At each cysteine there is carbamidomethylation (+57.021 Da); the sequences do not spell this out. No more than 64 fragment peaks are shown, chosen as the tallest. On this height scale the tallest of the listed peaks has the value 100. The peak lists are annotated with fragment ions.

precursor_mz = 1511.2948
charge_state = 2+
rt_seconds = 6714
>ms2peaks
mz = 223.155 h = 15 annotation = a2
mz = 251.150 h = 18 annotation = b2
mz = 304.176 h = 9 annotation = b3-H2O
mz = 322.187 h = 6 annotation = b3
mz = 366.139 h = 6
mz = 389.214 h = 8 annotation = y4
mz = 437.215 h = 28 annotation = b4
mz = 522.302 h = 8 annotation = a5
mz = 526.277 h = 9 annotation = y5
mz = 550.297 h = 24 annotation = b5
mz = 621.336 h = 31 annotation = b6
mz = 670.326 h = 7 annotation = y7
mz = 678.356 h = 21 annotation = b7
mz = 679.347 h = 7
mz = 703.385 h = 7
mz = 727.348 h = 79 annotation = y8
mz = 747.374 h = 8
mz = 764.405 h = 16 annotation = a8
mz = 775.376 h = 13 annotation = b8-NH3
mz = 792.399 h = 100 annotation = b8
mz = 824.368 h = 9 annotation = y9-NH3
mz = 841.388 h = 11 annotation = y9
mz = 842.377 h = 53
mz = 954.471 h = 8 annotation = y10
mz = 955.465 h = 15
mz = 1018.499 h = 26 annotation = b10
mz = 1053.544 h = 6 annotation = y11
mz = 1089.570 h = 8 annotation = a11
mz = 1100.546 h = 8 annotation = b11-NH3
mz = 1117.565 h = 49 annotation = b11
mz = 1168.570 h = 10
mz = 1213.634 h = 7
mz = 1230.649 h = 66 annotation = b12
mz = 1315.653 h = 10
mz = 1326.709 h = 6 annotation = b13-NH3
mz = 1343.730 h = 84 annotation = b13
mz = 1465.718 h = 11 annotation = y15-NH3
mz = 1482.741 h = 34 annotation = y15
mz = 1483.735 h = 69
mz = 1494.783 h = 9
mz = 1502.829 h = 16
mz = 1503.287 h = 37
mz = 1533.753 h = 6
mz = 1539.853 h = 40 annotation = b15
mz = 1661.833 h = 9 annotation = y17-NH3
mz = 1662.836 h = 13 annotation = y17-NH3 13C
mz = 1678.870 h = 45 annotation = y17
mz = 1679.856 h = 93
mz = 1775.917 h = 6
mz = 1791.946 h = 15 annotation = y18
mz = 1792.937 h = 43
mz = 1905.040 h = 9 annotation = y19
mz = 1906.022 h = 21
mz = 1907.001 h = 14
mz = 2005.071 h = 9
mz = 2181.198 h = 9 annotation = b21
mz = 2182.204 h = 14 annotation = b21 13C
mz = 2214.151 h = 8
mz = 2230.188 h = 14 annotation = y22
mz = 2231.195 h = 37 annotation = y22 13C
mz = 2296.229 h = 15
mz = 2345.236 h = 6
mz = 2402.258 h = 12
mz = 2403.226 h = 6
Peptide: HIADLAGNPEVILPVPAFNVINGGSHAGNK
Confidence in the match: 0.99
Modifications: none
Monoisotopic mass: 3020.5832 Da
Mass error: -2.7 ppm
Backbone bonds with an ion: 19 of 29
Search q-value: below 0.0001
Order not shown by the fragments: H1-I2, P9-E10, P14-V15, P16-N19, G24-S25, A27-K30

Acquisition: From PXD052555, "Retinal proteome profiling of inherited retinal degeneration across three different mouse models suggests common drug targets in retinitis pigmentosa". The material is from Mus musculus. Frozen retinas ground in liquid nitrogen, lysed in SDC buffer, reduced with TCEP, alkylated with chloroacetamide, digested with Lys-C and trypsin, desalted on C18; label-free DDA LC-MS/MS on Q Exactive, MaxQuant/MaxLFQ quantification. Conditions of this sample: material: retina; genotype: wild type; health: healthy; time: postnatal day 38; setting: dark rearing to postnatal day 28, then cyclic light rearing for 9 days; sex: female. Enzymatic digestion was performed using trypsin. Fragmentation was carried out by HCD, with Q Exactive as the instrument.